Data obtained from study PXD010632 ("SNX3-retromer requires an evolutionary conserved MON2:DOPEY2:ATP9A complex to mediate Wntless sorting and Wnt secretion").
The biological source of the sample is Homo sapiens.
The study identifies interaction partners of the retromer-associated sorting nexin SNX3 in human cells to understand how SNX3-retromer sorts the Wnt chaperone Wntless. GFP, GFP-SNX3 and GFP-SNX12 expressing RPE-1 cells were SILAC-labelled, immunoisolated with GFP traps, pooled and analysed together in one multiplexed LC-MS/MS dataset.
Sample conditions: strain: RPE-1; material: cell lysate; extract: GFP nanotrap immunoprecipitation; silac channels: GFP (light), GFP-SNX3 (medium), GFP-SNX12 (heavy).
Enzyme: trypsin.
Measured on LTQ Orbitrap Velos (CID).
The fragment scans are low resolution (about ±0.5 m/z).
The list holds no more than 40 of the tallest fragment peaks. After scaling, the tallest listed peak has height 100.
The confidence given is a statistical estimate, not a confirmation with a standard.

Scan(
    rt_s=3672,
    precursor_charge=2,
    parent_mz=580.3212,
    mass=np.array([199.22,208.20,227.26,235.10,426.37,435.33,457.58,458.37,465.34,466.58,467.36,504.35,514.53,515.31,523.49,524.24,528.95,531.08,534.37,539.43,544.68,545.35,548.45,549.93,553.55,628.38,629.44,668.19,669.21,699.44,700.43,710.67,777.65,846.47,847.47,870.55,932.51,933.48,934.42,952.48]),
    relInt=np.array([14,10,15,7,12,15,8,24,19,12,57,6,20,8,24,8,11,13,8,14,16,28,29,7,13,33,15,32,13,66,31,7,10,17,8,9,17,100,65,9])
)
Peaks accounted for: a2 = 199.22, y2 = 208.20, b2 = 227.26, y9-H2O++ = 458.37, y5 = 465.34, y9++ = 467.36, a5 = 504.35, y10++ = 524.24, y6 = 628.38, y6 iso1 = 629.44, y7 = 699.44, y7 iso1 = 700.43, y8 = 846.47, y8 iso1 = 847.47, y9 = 933.48, y9 iso1 = 934.42, b9 = 952.48
Best match: LLSM(ox)AYSAVGK(+4) - 99%
PTMs: oxidation on M4 and a SILAC label on K11
Precursor mass error: +1.9 ppm
Matched intensity: 60%
Backbone bonds with an ion: 7 of 10
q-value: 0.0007
From protein: Proteasome adapter and scaffold protein ECM29 (ECPAS, Q5VYK3)
Location: 415-425
Protein's organism: Homo sapiens
Observed mass: 1158.628 Da
Stretches of unproven order: S7-V9, G10-K11